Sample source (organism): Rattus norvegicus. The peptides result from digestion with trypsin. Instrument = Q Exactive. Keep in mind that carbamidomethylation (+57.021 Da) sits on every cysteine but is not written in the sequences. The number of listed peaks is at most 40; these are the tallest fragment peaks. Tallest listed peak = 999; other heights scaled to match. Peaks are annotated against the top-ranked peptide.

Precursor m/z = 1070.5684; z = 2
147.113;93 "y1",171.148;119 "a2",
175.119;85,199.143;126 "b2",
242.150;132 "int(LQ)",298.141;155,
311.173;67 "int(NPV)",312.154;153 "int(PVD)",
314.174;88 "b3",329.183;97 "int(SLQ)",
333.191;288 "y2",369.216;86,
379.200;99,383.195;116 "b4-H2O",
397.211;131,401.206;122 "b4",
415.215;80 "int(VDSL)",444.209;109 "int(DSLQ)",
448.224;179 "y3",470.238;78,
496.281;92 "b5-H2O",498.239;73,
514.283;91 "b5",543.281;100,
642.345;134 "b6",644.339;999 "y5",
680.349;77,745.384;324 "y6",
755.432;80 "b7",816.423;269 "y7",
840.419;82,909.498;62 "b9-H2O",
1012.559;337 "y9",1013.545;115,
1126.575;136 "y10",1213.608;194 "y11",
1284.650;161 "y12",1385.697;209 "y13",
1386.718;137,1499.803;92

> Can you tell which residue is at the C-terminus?
Lysine, written K.

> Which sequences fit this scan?
1. VVDSLQLTASNPVATPVDWK 0.99